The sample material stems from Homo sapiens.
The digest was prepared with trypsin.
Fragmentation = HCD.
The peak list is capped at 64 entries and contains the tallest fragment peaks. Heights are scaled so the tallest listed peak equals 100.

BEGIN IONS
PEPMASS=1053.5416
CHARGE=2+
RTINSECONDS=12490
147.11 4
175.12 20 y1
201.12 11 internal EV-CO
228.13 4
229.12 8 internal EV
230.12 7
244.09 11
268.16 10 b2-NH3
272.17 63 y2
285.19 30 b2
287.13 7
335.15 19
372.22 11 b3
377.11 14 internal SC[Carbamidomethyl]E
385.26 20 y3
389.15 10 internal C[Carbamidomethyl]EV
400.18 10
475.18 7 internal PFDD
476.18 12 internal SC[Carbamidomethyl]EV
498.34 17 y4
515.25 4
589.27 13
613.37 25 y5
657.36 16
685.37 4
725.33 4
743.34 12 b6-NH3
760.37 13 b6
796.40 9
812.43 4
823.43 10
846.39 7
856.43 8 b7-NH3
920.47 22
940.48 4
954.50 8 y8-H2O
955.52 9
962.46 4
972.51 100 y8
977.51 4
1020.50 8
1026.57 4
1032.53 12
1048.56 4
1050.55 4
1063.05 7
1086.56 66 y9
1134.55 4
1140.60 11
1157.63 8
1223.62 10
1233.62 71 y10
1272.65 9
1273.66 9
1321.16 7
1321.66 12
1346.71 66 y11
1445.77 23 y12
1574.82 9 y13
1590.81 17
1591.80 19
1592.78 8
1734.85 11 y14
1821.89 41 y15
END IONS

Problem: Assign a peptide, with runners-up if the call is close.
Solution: [Carbamyl]-IKSC[Carbamidomethyl]EVLFNPFDDIIPR
Reliability: 99%
Next best: n/a

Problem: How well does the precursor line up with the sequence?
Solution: The error is +3.4 ppm relative to the theoretical m/z of 1053.5381.

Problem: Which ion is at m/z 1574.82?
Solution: m/z 1574.82 = y13; the last 13 residues (EVLFNPFDDIIPR), charge 1+.

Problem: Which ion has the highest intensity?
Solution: m/z 972.51 is assigned as y8, that is, the last 8 residues (PFDDIIPR), charge 1+.

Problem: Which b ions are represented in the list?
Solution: b2, b3 and b6.